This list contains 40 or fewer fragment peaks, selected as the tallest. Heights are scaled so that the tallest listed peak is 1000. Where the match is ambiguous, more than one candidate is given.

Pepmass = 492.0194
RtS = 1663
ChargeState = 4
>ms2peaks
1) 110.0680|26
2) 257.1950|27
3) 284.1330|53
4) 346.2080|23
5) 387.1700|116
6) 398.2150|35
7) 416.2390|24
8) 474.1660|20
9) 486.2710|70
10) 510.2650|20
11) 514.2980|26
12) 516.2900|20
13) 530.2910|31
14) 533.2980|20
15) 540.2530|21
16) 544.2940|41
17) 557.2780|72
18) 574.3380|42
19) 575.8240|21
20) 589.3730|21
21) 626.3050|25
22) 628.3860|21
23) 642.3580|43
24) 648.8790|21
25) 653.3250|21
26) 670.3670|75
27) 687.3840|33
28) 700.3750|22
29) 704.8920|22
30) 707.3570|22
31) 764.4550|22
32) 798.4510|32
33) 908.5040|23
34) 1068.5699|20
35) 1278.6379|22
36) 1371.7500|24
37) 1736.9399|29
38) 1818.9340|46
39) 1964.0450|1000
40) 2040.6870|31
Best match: RDDVALKNFAKYFLHQ [99%]
Modifications: none; Molecular formula: C91H137N25O24; Theoretical neutral mass: 1964.0268 Da; Error: +11.0 ppm; Intensity explained: 27%; Cleavages seen: 9 of 15; Protein: Ferritin heavy chain (FTH1, P02794); Protein positions: 44-59; Precursor neutral mass: 1964.048 Da; Order not fixed by the main ion series: R1-D3, V4-A5, N8-F9, A10-K11, F13-L14
Fragment assignments: [(284.1330, "y2"), (544.2940, "y4"), (707.3570, "y5"), (704.8920, "y11(2+)"), (387.1700, "b3"), (557.2780, "b5"), (670.3670, "b6"), (798.4510, "b7"), (530.2910, "b9(2+)"), (1818.9340, "b15"), (1278.6379, "y10-NH3"), (540.2530, "b5-NH3"), (653.3250, "b6-NH3"), (642.3580, "a6")]

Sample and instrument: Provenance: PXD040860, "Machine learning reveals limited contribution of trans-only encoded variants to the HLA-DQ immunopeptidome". The sample is from Homo sapiens. Sample conditions: run type: fraction series; strain: IHW09023; material: HLA-homozygous B lymphoblastoid cells; medium: RPMI with 15% fetal bovine serum and sodium pyruvate; extract: HLA-DQ-bound peptides (SPVL3 antibody affinity eluate); fraction: RP-HPLC fraction 24. Was there a digestion step? No, the peptides were measured without protease treatment. Mass spectrometer used: TripleTOF 5600.